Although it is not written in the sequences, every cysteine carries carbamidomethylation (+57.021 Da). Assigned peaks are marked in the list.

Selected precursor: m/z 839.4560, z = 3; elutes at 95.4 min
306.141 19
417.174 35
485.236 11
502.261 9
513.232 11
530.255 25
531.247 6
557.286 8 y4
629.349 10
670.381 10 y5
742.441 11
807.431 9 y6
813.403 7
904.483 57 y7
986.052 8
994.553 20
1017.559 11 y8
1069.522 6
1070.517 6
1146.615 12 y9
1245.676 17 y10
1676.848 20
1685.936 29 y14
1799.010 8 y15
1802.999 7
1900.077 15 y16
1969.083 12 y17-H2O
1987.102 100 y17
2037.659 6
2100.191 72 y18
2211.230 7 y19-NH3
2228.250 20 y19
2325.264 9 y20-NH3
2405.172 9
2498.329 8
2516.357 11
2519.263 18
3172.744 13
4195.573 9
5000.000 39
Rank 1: SSNKISTIVDLLVEIPHICIHK
P(correct): 0.90
Mods: only the fixed ones
Molecular formula: C112H190N30O33S
Monoisotopic mass: 2515.3832 Da
Precursor error: -14.7 ppm
Cleavages seen: 13 of 21
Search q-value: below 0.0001
Observed mass: 2515.346 Da

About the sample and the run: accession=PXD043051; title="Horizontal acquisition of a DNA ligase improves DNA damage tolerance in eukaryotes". Organism: Adineta vaga. Sample details: material: whole animal soluble protein extract. The protease here was trypsin. For these measurements the instrument was timsTOF Pro.